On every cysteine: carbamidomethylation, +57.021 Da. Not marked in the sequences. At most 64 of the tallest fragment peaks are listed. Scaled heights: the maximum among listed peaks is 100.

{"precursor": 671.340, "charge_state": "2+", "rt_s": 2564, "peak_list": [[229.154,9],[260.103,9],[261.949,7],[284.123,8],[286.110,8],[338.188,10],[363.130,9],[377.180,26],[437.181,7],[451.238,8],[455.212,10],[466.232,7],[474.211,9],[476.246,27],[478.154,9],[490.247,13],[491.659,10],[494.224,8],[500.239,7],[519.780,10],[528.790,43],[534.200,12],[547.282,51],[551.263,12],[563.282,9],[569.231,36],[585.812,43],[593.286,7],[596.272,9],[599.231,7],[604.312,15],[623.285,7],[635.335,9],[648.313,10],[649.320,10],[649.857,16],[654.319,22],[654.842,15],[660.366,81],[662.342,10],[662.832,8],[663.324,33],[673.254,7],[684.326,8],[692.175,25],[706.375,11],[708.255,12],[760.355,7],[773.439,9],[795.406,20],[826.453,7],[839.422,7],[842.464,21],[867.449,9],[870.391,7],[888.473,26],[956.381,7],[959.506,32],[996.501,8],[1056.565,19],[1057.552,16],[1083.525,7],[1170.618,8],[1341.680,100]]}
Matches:
* GNNPADLLAVDSR	very strong, 99%
Formula: C55H92N18O21
Monoisotopic mass: 1340.6684 Da
Matched intensity: 54%
Bond coverage: 9 of 12
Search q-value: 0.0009
Organism: Homo sapiens
Peptide ends: one end was not made by the enzyme
Stretches of unproven order: G1-N2, D11-R13
Identified fragments:
int(PAD)	284.12
b3	286.11
y3	377.18
b5-NH3	437.18
y4	476.25
y10-H2O²⁺	519.78
y10²⁺	528.79
y5	547.28
b6	569.23
y11²⁺	585.81
y6	660.37
precursor-H2O²⁺	662.34
precursor-NH3²⁺	662.83
y7	773.44
b8	795.41
y8	888.47
y9	959.51
y10	1056.57
y11	1170.62
precursor	1341.68

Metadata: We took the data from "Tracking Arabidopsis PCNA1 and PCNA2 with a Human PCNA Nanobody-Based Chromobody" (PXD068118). This sample is of Arabidopsis thaliana origin. Sample details: material: flower buds; genotype: pPCNA1-PCNA1-TagRFP expressing; treatment: pull-down with RFP-Trap; extract: formaldehyde cross-linked RFP-Trap immunoprecipitate. Enzyme used for proteolysis: trypsin. Instrument | timsTOF Pro 2.